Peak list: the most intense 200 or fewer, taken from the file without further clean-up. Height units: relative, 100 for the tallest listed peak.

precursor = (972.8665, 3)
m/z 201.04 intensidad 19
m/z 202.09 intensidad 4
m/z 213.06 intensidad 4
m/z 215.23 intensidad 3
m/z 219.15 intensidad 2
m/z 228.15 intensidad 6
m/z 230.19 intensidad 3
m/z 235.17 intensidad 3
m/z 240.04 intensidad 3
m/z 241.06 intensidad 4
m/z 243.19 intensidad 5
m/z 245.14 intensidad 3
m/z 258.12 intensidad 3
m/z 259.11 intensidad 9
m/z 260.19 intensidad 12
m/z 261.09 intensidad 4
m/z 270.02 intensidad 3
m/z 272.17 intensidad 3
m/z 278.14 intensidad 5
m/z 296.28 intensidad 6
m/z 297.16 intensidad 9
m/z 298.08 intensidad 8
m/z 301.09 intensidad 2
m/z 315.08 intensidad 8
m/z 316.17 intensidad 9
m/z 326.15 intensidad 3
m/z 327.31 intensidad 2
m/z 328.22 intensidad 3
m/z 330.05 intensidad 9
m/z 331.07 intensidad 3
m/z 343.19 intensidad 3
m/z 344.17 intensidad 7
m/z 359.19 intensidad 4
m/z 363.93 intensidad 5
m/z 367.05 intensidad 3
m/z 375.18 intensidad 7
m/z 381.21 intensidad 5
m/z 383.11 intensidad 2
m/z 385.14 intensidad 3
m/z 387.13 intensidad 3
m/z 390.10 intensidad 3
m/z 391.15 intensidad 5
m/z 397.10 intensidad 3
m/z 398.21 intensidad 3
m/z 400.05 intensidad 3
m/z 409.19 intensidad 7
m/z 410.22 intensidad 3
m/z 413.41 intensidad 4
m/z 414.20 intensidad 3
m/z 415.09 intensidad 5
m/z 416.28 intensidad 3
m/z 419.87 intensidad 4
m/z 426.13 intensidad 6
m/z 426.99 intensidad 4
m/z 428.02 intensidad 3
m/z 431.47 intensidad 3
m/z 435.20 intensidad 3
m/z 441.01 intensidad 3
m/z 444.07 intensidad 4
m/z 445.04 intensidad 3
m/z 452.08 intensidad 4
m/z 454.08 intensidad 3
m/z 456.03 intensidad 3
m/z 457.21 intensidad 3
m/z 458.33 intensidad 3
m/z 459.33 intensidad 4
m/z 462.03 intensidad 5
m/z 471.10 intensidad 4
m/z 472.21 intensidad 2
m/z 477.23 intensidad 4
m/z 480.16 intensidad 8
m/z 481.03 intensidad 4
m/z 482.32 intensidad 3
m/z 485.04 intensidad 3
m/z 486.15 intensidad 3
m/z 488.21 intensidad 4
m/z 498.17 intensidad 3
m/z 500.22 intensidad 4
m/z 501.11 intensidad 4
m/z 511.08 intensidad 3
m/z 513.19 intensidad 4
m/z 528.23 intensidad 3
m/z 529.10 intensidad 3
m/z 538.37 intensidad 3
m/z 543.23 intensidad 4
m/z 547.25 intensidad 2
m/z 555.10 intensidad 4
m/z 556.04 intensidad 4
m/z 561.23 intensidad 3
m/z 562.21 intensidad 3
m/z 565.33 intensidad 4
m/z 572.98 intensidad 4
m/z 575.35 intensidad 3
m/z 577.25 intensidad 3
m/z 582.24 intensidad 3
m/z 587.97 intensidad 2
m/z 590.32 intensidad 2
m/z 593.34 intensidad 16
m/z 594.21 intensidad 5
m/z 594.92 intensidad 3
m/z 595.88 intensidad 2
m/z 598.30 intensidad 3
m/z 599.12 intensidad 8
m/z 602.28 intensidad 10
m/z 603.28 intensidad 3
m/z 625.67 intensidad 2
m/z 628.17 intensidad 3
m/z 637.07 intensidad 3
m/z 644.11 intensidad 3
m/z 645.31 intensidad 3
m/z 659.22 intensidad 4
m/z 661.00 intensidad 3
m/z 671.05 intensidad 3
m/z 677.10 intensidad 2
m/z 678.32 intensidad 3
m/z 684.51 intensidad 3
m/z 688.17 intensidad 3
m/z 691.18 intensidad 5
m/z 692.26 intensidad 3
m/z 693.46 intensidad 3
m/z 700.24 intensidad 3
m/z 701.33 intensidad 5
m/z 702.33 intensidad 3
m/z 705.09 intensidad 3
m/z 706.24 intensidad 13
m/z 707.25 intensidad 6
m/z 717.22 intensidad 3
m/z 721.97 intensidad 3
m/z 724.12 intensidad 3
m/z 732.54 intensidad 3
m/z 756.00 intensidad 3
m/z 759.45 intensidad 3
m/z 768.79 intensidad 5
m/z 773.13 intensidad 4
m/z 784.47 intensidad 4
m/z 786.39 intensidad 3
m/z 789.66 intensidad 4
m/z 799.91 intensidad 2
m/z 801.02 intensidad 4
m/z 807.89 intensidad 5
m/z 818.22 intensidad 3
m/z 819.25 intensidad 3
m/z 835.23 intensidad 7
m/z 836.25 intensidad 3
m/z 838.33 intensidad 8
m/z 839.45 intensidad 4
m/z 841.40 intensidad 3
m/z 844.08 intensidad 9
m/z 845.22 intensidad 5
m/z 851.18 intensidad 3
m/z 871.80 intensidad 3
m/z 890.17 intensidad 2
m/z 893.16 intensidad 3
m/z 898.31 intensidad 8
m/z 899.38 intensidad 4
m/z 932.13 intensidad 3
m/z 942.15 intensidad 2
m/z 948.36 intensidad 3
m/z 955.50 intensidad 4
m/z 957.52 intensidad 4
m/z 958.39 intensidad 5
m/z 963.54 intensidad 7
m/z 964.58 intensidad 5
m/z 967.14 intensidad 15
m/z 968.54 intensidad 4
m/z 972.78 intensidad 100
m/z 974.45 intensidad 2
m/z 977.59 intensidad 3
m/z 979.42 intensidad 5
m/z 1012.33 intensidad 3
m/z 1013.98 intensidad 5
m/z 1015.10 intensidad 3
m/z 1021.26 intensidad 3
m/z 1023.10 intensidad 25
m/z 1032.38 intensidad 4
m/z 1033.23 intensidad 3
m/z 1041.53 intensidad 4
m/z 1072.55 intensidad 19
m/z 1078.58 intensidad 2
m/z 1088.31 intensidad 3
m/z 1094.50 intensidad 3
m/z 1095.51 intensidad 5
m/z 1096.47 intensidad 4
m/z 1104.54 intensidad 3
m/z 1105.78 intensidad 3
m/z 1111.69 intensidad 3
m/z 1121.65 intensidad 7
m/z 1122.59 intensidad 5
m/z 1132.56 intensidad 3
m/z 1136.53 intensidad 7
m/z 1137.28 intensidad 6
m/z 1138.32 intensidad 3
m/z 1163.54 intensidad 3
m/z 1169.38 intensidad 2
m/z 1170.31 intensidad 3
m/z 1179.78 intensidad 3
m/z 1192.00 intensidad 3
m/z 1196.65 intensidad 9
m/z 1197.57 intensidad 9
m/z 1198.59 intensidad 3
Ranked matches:
1) HGTIALIEQGTPVFALATQEHVNLSIR picked at isotope +1 (confidence 45%)
2) HGTIALIEEGTPVFALATQEHVNLSIR (confidence 45%)
The evidence is split between these peptides.
Neutral mass: 2915.578 Da (M+1 peak)
Fragment ions for the leading candidate: 297.16 (b6^2+), 375.18 (y3), 409.19 (b4), 410.22 (b4 isotope), 480.16 (b5), 488.21 (y4), 593.34 (b6), 594.21 (b6 isotope), 599.12 (y16^3+ or y10^2+), 602.28 (y5), 603.28 (y5 isotope), 701.33 (y6), 702.33 (y6 isotope), 706.24 (b7), 707.25 (b7 isotope), 838.33 (y7), 839.45 (y7 isotope), 898.31 (y16^2+), 963.54 (b9), 964.58 (b9 isotope), 1095.51 (y9), 1096.47 (y9 isotope), 1196.65 (y10)

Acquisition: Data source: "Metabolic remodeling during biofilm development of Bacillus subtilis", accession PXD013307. The sample comes from Bacillus subtilis subsp. subtilis NCIB 3610 = ATCC 6051 = DSM 10. The sample: strain: NCIB 3610; material: pellicle biofilm cells; time: 32 h. The peptides result from digestion with trypsin. Fragmentation: HCD. Expect fragment mass errors of up to 0.5 m/z.